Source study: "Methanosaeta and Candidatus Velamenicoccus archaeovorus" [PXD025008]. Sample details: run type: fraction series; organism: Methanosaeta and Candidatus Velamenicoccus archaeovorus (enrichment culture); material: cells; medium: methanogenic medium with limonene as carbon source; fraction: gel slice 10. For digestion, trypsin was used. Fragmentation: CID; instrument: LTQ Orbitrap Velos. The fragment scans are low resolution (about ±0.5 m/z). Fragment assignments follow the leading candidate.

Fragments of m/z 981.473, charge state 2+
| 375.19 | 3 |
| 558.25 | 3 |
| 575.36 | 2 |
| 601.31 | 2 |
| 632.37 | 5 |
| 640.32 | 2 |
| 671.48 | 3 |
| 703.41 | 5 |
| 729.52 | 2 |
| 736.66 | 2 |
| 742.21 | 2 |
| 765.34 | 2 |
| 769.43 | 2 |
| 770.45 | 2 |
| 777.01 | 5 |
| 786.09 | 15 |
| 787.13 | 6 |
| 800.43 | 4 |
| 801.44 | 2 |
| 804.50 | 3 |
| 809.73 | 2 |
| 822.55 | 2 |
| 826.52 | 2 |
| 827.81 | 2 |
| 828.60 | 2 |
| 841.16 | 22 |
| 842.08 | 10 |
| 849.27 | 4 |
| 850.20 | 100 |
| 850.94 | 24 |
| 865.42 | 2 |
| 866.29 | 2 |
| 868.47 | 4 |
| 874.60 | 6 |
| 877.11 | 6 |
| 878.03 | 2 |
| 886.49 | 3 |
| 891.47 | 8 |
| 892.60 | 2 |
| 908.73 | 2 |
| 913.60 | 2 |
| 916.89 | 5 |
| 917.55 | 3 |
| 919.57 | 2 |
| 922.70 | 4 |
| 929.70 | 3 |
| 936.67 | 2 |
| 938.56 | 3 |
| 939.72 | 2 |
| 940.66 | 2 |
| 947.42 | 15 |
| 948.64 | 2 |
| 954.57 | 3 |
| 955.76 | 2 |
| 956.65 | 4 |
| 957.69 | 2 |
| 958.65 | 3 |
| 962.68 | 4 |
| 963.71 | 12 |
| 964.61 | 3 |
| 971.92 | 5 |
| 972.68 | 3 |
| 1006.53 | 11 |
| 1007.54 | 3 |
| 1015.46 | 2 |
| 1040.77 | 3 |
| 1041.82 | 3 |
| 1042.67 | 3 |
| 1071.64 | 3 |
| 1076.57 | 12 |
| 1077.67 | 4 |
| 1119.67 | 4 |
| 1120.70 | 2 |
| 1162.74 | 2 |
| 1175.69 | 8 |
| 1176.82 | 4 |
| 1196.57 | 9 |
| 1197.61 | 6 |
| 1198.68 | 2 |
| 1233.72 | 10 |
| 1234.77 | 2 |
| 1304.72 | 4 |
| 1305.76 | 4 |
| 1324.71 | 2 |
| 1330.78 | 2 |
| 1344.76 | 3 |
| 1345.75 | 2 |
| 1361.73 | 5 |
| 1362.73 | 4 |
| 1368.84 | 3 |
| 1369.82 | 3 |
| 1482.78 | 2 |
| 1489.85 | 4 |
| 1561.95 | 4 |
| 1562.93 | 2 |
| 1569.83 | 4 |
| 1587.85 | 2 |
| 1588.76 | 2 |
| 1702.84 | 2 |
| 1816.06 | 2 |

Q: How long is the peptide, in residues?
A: Residue count: 17.

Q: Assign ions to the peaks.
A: y5 558.25; y6 671.48; y7 800.43; y8 947.42; y9 1076.57; y10 1175.69; y11 1304.72; y13 1489.85; b8 886.49; b9 1015.46; b6-H2O 640.32; b8-H2O 868.47; y7 M+1 801.44; y9 M+1 1077.67; y10 M+1 1176.82

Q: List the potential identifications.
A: TLEEGQEVEFEIEQGPK [98%]